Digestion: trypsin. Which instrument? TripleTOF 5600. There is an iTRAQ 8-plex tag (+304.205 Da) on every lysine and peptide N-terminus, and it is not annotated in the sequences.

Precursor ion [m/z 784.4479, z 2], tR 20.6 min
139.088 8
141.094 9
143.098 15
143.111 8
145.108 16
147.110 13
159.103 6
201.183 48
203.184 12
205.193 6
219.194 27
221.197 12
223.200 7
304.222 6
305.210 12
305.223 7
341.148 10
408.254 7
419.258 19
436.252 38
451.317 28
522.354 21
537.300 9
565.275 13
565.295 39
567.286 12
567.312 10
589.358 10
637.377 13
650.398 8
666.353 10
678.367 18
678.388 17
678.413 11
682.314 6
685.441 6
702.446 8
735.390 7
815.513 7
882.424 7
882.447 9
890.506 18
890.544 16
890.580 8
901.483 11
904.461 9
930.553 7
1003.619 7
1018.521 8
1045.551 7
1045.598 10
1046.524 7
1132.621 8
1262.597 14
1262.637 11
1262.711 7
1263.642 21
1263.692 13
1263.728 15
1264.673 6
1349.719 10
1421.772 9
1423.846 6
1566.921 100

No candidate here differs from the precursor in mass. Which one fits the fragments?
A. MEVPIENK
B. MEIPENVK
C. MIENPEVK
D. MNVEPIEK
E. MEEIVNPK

Answer: B (MEIPENVK). The b and y ions that match come to 5 for A, 9 for B, 6 for C, 3 for D and 5 for E.

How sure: 99%
Fragment assignments: 305.210 = cleaved tag; 341.148 = PEN internal; 408.254 = a1; 436.252 = b1; 451.317 = y1; 537.300 = a2; 565.295 = b2; 650.398 = a3; 678.388 = b3; 890.506 = y5; 904.461 = b5; 1003.619 = y6; 1018.521 = b6; 1132.621 = y7